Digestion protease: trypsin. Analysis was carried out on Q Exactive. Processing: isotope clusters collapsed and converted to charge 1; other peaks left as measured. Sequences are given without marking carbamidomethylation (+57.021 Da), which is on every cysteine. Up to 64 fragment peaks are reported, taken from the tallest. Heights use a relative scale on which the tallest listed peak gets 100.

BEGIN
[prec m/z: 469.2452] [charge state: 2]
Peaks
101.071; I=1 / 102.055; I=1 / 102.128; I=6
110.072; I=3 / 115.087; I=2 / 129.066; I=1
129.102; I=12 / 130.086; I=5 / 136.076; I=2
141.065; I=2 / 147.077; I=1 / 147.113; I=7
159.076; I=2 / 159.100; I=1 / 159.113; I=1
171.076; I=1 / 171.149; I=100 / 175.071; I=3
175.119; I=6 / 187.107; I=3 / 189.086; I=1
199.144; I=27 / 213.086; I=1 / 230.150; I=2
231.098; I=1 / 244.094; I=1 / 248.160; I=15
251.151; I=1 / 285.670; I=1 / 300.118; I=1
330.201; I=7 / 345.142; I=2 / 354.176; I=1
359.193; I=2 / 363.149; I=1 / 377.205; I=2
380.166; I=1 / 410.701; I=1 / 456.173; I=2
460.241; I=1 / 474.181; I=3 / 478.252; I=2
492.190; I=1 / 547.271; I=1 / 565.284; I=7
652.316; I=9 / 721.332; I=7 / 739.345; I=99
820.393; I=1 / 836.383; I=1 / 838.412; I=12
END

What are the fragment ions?
y1 (147.11), y2 (248.16), y3 (377.21), y4 (478.25), y5 (565.28), y6 (652.32), y7 (739.35), y8 (838.41), b2 (199.14), b5 (460.24), y1-H2O (129.10), y1-NH3 (130.09), y2-H2O (230.15), y3-H2O (359.19), y5-H2O (547.27), y7-H2O (721.33), a2 (171.15), SS-CO internal (147.08), VS-CO internal (159.11), ST-H2O internal (171.08), SS internal (175.07), VS internal (187.11), ST internal (189.09), TE-H2O internal (213.09), TE internal (231.10), SSST internal (363.15), immonium E (102.06)

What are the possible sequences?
{"VVSSSTETK": "near certain"}

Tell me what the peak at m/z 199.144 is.
mz=199.144; ion=b2; description=the first 2 residues (VV), charge 1+

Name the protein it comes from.
Keratin, type I cytoskeletal 18 (krt18, Q7ZTS4), residues 419 to 427; number of other genes with the same peptide: 1.

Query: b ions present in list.
b2 and b5.